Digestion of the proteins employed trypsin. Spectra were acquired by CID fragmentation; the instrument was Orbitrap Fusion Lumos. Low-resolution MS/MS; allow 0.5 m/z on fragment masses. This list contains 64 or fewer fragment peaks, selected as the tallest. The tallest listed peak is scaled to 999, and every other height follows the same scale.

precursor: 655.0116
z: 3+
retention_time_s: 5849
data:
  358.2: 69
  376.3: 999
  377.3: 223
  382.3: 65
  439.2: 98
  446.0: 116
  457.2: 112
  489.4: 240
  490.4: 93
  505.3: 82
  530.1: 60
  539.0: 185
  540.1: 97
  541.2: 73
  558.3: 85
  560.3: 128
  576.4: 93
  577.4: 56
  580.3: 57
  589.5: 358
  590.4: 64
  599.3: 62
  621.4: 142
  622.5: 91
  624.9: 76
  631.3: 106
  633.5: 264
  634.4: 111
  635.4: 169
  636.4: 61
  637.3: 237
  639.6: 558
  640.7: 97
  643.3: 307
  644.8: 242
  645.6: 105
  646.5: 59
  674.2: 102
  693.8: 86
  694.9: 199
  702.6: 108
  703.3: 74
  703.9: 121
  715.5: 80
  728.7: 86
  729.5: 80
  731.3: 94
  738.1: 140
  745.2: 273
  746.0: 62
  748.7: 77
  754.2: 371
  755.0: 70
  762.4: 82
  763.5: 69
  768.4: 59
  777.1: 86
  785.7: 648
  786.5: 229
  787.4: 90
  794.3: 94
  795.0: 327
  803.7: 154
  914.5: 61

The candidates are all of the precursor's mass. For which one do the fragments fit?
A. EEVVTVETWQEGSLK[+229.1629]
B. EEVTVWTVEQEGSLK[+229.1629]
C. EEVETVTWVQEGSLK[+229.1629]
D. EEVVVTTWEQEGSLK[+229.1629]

A, namely EEVVTVETWQEGSLK[+229.1629]. Matched fragment ions of the b and y series: 15 for A, 10 for B, 8 for C and 11 for D.

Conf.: very strong, 99%
Explained peaks: 358.2 [b3], 376.3 [y1], 377.3 [y1 isotope], 446.0 [y6++], 457.2 [b4], 489.4 [y2], 490.4 [y2 isotope], 539.0 [y7++], 558.3 [b5], 576.4 [y3], 580.3 [y8-H2O++], 589.5 [y8++], 633.5 [y4], 634.4 [y4 isotope], 738.1 [b13++], 754.2 [y11++], 762.4 [y5], 768.4 [b7-H2O], 785.7 [b14-H2O++], 803.7 [y12++]